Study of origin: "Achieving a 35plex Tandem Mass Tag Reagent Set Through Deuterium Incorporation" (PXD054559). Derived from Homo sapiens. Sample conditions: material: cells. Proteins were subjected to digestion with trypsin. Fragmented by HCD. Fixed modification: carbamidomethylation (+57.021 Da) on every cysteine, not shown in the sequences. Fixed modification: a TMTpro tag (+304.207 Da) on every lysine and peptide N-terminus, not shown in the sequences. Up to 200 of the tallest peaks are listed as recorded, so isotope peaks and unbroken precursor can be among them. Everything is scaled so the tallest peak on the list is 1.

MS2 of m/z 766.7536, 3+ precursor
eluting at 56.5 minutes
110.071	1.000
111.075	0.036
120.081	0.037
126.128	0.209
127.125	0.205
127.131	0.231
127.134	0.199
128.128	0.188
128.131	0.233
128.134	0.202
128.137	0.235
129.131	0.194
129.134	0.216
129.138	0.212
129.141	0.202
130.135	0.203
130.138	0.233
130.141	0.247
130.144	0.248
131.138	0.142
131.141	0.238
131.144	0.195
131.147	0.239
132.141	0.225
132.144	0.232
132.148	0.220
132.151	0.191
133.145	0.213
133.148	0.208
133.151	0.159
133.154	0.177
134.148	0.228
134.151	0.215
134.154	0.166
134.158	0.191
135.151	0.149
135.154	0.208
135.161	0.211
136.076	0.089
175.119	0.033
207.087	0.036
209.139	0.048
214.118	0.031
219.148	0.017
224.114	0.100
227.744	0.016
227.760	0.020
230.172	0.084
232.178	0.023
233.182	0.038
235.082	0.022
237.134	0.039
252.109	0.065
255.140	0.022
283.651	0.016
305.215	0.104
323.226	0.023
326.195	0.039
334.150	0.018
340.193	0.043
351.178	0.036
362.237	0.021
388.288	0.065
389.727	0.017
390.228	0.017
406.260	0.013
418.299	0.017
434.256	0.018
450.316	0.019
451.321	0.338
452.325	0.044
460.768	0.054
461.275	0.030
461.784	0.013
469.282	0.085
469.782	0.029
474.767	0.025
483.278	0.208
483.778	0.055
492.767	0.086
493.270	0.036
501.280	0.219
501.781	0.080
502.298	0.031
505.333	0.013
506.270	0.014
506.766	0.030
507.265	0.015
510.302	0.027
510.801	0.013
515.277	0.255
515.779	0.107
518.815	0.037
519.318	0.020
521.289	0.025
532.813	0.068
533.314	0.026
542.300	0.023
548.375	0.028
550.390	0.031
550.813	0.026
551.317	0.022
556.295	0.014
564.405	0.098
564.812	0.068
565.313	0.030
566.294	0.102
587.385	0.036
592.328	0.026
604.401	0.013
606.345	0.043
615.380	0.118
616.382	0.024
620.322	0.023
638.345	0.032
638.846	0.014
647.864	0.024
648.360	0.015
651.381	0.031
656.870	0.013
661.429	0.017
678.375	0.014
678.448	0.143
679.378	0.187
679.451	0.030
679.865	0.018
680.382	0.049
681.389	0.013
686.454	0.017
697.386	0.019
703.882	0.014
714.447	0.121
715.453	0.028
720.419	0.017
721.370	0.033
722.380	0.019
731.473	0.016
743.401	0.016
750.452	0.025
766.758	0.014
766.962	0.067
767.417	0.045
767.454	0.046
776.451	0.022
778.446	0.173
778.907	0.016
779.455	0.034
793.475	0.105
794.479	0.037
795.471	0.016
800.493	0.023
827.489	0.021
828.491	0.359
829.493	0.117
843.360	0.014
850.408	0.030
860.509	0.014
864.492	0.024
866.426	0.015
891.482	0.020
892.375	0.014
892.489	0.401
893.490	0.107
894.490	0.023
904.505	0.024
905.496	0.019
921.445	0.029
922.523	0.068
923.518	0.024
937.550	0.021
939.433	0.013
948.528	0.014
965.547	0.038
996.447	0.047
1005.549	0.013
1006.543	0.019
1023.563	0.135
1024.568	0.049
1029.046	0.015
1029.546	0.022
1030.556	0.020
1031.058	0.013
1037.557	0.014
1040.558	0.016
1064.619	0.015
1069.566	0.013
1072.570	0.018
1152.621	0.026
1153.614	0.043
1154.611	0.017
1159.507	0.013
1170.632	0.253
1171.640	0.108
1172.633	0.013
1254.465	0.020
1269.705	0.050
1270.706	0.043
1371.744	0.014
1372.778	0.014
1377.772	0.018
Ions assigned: 110.07 Imm-H; 892.49 b(6)+; 828.49 b(6)-CH4SO+; 451.32 y(1)+; 515.28 b(7)++; 1170.63 y(7)+; 130.14 reporter ion; 130.14 reporter ion; 131.15 reporter ion; 131.14 reporter ion; 128.14 reporter ion; 128.13 reporter ion; 130.14 reporter ion; 132.14 reporter ion; 127.13 reporter ion; 134.15 reporter ion; 132.14 reporter ion; 132.15 reporter ion; 129.13 reporter ion; 134.15 reporter ion; 133.15 reporter ion; 129.14 reporter ion; 135.16 reporter ion; 126.13 reporter ion; 133.15 reporter ion; 135.15 reporter ion; 127.13 reporter ion; 130.14 reporter ion; 128.13 reporter ion; 129.14 reporter ion; 127.13 reporter ion; 131.14 reporter ion; 129.13 reporter ion; 132.15 reporter ion; 134.16 reporter ion; 128.13 reporter ion; 679.38 b(4)+; 133.15 reporter ion; 778.45 b(5)+; 134.15 reporter ion; 133.15 reporter ion; 135.15 reporter ion; 678.45 y(3)+; 131.14 reporter ion; 1023.56 y(6)+; 714.45 b(5)-CH4SO+; 615.38 b(4)-CH4SO+; 829.49 b(6)-CH4SO+ iso1; 1171.64 y(7)+ iso1; 893.49 b(6)+ iso1; 515.78 b(7)++ iso1; 793.48 y(4)+; 305.22 cleaved tag; 566.29 b(3)+; 224.11 internal-NH-CO; 564.41 y(2)+; 564.81 b(8)++; 922.52 y(5)+; 252.11 internal-NH; 1269.71 y(8)+; 1024.57 y(6)+ iso1; 680.38 b(4)+ iso1; 209.14 internal-HV-CO; 452.33 y(1)+ iso1; 1153.61 y(7)-NH3+; 1270.71 y(8)+ iso1; 237.13 internal-HV; 965.55 b(7)-CH4SO+; 120.08 Imm-F; 794.48 y(4)+ iso1; 111.08 Imm-H iso1; 351.18 internal-VNH; 779.46 b(5)+ iso1; 638.35 b(9)++; 502.30 b(3)-CH4SO+; 651.38 a(4)+; 214.12 internal-VN; 506.77 b(7)-NH3++; 679.45 y(3)+ iso1; 565.31 b(8)++ iso1; 715.45 b(5)-CH4SO+ iso1; 1152.62 y(7)-H2O+; 750.45 a(5)+; 616.38 b(4)-CH4SO+ iso1; 864.49 a(6)+; 904.51 y(5)-H2O+; 894.49 b(6)+ iso2; 1029.55 b(7)+; 776.45 y(4)-NH3+; 362.24 b(1)+; 1030.56 b(7)+ iso1; 905.50 y(5)-NH3+; 1006.54 y(6)-NH3+; 679.87 b(10)-H2O++; 1154.61 y(7)-NH3+ iso1; 1064.62 b(8)-CH4SO+; 507.27 b(7)-NH3++ iso1; 703.88 y(9)++; 506.27 b(7)-H2O++; 638.85 b(9)++ iso1; 766.76 precursor+++; 556.30 b(8)-NH3++; 1005.55 y(6)-H2O+; 681.39 b(4)+ iso2; 1172.63 y(7)+ iso2
Leading candidate: GM[+15.9949]GLVNHVFTEDNLK (very strong, 99%)
Modifications: oxidation on M2 | Formula: C89[13C]14H166N22[15N]4O30S | Monoisotopic mass: 2297.2335 Da | Precursor error: +2.4 ppm | Intensity explained: 81% | Bond coverage: 13 of 14 | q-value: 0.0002 | Protein match: Amidophosphoribosyltransferase (PPAT, Q06203)